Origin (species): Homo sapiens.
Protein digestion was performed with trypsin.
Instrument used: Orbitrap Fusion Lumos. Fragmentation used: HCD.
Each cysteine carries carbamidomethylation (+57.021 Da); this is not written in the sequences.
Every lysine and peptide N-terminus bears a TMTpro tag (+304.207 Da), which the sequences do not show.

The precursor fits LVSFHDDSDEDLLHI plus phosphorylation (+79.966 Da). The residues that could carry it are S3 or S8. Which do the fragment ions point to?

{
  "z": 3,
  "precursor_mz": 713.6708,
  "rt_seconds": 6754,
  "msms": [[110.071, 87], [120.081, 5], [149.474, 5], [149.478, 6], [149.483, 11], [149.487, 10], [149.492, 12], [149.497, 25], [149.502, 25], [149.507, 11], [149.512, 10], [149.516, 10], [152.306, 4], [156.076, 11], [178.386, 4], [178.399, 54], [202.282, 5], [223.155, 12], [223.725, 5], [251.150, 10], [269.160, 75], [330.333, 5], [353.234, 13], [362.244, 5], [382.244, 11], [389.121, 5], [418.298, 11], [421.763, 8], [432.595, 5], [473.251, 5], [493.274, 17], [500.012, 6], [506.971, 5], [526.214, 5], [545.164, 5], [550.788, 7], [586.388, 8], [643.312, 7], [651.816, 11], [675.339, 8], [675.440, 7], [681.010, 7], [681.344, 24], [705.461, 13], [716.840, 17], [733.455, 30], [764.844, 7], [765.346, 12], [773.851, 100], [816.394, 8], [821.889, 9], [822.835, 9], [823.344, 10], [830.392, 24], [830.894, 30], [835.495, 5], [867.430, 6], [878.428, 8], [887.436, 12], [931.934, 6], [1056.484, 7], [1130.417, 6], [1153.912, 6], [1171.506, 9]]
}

Agreement with y9+ at 1056.484 and y10+ at 1171.506 is found for S3 but not for S8. The site is S3, that is, LVS[+79.9663]FHDDSDEDLLHI.

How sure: confident, 99%
Annotation:
mz,ion
773.851,b11-H3PO4++
110.071,H immonium
269.160,y2+
830.894,b12-H3PO4++ isotope
733.455,b4-H3PO4+
830.392,b12-H3PO4++
493.274,b6-H3PO4++
382.244,y3+
418.298,b1+
651.816,b9-H3PO4++
823.344,b11++ isotope
251.150,y2-H2O+
1171.506,y10+
822.835,b11++
586.388,b3-H3PO4+
550.788,b7-H3PO4++
681.010,prec-H3PO4+++
1056.484,y9+
120.081,F immonium